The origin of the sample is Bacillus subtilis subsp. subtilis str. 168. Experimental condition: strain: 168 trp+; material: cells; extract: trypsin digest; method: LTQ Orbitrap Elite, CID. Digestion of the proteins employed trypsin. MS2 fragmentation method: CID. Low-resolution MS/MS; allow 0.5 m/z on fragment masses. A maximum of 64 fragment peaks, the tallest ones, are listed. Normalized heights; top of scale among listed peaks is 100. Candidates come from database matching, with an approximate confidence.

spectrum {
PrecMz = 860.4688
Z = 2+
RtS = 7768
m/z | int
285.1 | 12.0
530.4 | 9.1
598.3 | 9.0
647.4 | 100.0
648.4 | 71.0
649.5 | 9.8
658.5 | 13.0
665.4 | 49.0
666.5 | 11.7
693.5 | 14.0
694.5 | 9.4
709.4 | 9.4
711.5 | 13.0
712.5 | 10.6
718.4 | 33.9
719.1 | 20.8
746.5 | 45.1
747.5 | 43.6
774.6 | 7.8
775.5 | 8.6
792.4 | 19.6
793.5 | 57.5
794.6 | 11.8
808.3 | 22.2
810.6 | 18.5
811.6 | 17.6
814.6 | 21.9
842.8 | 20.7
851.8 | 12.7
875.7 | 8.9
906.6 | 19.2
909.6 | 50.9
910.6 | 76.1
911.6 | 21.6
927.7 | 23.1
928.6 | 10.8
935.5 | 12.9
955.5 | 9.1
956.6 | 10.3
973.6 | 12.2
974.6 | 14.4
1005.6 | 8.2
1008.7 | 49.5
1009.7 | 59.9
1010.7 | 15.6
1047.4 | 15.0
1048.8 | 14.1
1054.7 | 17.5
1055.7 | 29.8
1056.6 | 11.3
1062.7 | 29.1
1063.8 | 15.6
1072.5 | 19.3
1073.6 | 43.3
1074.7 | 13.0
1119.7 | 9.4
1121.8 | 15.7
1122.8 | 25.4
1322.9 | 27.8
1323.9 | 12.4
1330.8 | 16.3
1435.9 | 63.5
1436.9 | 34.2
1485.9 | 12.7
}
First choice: (cam)-NLPYIGVLKPAVYES (90%)
Mods: carbamidomethylation on the N-terminus | Molecular formula: C81H126N18O23 | Calculated mass: 1718.9243 Da | Share of listed intensity explained: 52% | From protein: Hypoxanthine-guanine phosphoribosyltransferase (hprT, P37472) | Neutral mass: 1718.923 Da
Ion assignments: y6 665.4, y7 793.5, y8 906.6, y9 1005.6, y10 1062.7, y13 1435.9, y13 2+ 718.4, y14 2+ 774.6, b2 285.1, b5 658.5, b7 814.6, b8 927.7, b9 1055.7, b12 1322.9, b13 1485.9, b14 2+ 808.3, y6-H2O 647.4, b8-H2O 909.6, b8-NH3 910.6, precursor-H2O 2+ 851.8, y6 isotope 666.5, y7 isotope 794.6, b8-NH3 isotope 911.6, b8 isotope 928.6, b9 isotope 1056.6, y10 isotope 1063.8, b12 isotope 1323.9, y13 isotope 1436.9